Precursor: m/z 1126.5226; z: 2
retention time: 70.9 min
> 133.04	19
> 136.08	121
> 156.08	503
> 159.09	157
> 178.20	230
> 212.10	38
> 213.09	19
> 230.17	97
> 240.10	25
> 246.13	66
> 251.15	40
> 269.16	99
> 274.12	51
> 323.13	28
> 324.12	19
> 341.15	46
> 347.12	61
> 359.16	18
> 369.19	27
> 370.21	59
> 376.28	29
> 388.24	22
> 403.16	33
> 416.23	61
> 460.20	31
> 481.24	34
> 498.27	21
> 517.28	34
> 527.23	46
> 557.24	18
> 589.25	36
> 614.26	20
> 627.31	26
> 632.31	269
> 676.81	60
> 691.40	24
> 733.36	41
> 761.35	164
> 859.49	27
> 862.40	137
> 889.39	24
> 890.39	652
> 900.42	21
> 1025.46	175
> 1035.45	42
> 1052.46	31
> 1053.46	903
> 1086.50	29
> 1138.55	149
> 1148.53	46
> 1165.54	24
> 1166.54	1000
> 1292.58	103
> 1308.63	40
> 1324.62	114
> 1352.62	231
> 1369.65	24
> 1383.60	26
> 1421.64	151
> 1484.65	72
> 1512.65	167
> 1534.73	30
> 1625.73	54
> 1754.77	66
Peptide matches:
1) [+229.1629]-GETDEEYLWC[+57.0215]IEQTLH (very strong, 99%)
Molecular formula: C96[13C]4H147N22[15N]O34S
Share of listed intensity explained: 85%
Observed mass: 2251.031 Da
Cleavage: one end was not made by the enzyme
Order not shown by the fragments: G1-E2
Peak identities:
> 133.04	19 <Imm-C(cam)>
> 136.08	121 <Imm-Y>
> 156.08	503 <y1>
> 159.09	157 <Imm-W>
> 178.20	230 <?>
> 212.10	38 <?>
> 213.09	19 <?>
> 230.17	97 <intact tag>
> 240.10	25 <?>
> 246.13	66 <int(C[+57.0215]I-CO)>
> 251.15	40 <y2-H2O>
> 269.16	99 <y2>
> 274.12	51 <int(C[+57.0215]I)>
> 323.13	28 <?>
> 324.12	19 <?>
> 341.15	46 <int(EQT-H2O)>
> 347.12	61 <int(WC[+57.0215])>
> 359.16	18 <int(EQT)>
> 369.19	27 <?>
> 370.21	59 <y3>
> 376.28	29 <?>
> 388.24	22 <a2>
> 403.16	33 <int(C[+57.0215]IE)>
> 416.23	61 <b2>
> 460.20	31 <int(LWC[+57.0215])>
> 481.24	34 <y4-NH3>
> 498.27	21 <y4>
> 517.28	34 <b3>
> 527.23	46 <?>
> 557.24	18 <?>
> 589.25	36 <int(WC[+57.0215]IE)>
> 614.26	20 <?>
> 627.31	26 <y5>
> 632.31	269 <b4>
> 676.81	60 <?>
> 691.40	24 <?>
> 733.36	41 <a5>
> 761.35	164 <b5>
> 859.49	27 <?>
> 862.40	137 <a6>
> 889.39	24 <?>
> 890.39	652 <b6>
> 900.42	21 <y7>
> 1025.46	175 <a7>
> 1035.45	42 <b7-H2O>
> 1052.46	31 <?>
> 1053.46	903 <b7>
> 1086.50	29 <y8>
> 1138.55	149 <a8>
> 1148.53	46 <b8-H2O>
> 1165.54	24 <?>
> 1166.54	1000 <b8>
> 1292.58	103 <?>
> 1308.63	40 <?>
> 1324.62	114 <a9>
> 1352.62	231 <b9>
> 1369.65	24 <?>
> 1383.60	26 <?>
> 1421.64	151 <?>
> 1484.65	72 <a10>
> 1512.65	167 <b10>
> 1534.73	30 <?>
> 1625.73	54 <b11>
> 1754.77	66 <b12>

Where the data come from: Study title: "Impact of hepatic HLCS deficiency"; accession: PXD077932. This one is from Mus musculus. Conditions of this sample: run type: fraction series; material: liver; genotype: Hlcs floxed; time: 24 h fasted; tmt mix: eGFP-injected control and iCre-injected Hlcs liver knockout; fraction: 23. Digestion of the proteins employed trypsin. The peptide ions were fragmented by HCD; the mass spectrometer was Orbitrap Fusion Lumos.